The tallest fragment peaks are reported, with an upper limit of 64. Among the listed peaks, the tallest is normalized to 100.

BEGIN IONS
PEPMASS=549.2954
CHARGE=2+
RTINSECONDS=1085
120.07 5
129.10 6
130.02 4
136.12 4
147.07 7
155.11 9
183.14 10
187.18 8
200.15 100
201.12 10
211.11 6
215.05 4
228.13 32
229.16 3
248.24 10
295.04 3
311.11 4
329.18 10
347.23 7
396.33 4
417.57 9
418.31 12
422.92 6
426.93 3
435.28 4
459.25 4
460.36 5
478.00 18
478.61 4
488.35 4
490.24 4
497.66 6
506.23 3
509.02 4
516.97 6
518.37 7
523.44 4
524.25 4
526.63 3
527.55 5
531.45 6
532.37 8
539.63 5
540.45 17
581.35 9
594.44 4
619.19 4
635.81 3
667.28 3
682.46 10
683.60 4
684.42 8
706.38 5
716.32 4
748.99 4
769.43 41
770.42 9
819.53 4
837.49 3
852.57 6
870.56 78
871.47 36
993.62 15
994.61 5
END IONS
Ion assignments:
147.07	y1
248.24	y2
347.23	y3
418.31	y4
581.35	y5
682.46	y6
769.43	y7
870.56	y8
228.13	b2
329.18	b3
129.10	y1-H2O
211.11	b2-NH3
311.11	b3-H2O
200.15	a2
540.45	prec-H2O++
136.12	immonium Y
683.60	y6 13C
770.42	y7 13C
871.47	y8 13C
Best candidate: NLTSTYAVTK
Estimated probability: 99%
Modifications: none; Bond coverage: 8 of 9; Protein: cellulase (Ccel_1648, B8I2K6); Position in protein: 690-699; Protein's organism: Ruminiclostridium cellulolyticum; Neutral mass: 1096.576 Da; Order not fixed by the main ion series: N1-L2

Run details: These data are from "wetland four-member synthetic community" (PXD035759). Sample conditions: organism: Ruminiclostridium cellulolyticum + Desulfovibrio vulgaris + Methanospirillum hungatei + Methanosaeta concilii; strain: H10 + Hildenborough + JF-1 + GP6; material: cells (quad-culture cell pellet); medium: modified VM medium with 10 g/L cellulose. Peptides were generated by digestion with trypsin. Precursors were fragmented using HCD; instrument: LTQ Orbitrap Elite. MS2 resolution: low (0.5 m/z tolerance).